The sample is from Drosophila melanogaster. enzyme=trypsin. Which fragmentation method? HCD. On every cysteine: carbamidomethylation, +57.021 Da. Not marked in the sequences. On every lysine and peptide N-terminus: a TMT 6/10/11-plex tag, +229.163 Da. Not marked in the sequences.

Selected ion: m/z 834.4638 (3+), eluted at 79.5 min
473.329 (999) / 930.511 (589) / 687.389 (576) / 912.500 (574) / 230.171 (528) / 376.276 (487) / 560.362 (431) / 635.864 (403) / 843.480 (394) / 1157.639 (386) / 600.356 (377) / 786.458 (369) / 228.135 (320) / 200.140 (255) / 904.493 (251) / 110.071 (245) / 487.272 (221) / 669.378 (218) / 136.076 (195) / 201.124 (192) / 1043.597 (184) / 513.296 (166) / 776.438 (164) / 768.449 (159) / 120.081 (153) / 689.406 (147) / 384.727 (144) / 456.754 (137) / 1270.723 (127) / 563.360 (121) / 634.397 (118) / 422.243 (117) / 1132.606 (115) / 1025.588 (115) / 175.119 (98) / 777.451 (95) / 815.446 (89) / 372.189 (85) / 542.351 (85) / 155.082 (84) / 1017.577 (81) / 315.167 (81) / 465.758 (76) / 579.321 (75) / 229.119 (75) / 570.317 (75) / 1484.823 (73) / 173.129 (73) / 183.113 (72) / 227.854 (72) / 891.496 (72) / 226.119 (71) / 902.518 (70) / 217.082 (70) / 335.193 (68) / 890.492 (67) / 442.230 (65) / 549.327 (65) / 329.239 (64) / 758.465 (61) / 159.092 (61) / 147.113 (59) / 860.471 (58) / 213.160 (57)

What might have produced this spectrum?
1. QEISVGSINLVDLAGSESPK (confidence 0.99)

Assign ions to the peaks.
376.276: y1 | 473.329: y2 | 560.362: y3 | 689.406: y4 | 776.438: y5 | 904.493: y7 | 1017.577: y8 | 1132.606: y9 | 487.272: b2 | 600.356: b3 | 687.389: b4 | 786.458: b5 | 843.480: b6 | 930.511: b7 | 1043.597: b8 | 1157.639: b9 | 1270.723: b10 | 1484.823: b12 | 542.351: y3-H2O | 815.446: y6-H2O | 669.378: b4-H2O | 768.449: b5-H2O | 912.500: b7-H2O | 1025.588: b8-H2O | 758.465: a5 | 902.518: a7 | 173.129: internal IS-CO | 183.113: internal IS-H2O | 200.140: internal IN-CO | 201.124: internal IS | 213.160: internal LV | 217.082: internal SE | 228.135: internal IN | 229.119: internal DL | 315.167: internal SIN | 372.189: internal GSIN | 442.230: internal NLVD | 230.171: whole tag